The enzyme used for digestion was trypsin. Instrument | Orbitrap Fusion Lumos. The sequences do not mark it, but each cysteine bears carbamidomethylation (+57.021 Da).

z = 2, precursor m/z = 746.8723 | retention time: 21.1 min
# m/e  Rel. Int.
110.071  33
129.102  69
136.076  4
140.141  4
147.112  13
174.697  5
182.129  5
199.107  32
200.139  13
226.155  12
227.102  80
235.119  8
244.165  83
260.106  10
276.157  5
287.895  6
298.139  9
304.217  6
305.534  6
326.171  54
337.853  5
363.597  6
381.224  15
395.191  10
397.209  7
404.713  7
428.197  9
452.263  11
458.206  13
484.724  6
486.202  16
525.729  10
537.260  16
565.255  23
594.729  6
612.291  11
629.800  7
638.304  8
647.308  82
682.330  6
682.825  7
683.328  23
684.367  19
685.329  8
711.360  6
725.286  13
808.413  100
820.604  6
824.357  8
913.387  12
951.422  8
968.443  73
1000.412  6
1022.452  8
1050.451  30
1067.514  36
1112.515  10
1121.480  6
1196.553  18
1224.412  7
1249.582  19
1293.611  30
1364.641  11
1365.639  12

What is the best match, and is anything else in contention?
- KAPEVCPVCAHPK 0.99

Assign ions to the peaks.
110.071 = H immonium | 129.102 = y1-18 | 147.112 = y1 | 182.129 = b2-18 | 199.107 = internal PE-28 | 200.139 = b2 | 226.155 = y2-18 | 227.102 = internal PE | 235.119 = internal HP | 244.165 = y2 | 260.106 = internal VC | 298.139 = internal APE | 326.171 = internal PEV | 381.224 = y3 | 397.209 = internal APEV | 404.713 = y7^2+ | 428.197 = internal PVCA | 452.263 = y4 | 484.724 = y8^2+ | 486.202 = internal PEVC | 565.255 = internal PVCAH | 612.291 = y5 | 638.304 = y11-18^2+ | 647.308 = y11^2+ | 682.825 = y12^2+ | 685.329 = b6 | 711.360 = y6 | 808.413 = y7 | 951.422 = y8-17 | 968.443 = y8 | 1067.514 = y9 | 1112.515 = b10 | 1196.553 = y10 | 1249.582 = b11 | 1293.611 = y11 | 1364.641 = y12 | 1365.639 = y12 M+1

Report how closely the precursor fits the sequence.
By calculation the m/z is 746.8736, which means an error of -1.7 ppm.

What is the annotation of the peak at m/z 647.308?
Peak m/z 647.308 -> y11^2+: the last 11 residues (PEVCPVCAHPK), charge 2+.

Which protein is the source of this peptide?
Rubrerythrin (CUC04_08700, A0A2G9ICF5), residues 195 to 207 (shared; other genes: 8).

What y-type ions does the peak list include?
y1, y2, y3, y4, y5, y6, y7, y8, y9, y10, y11 and y12.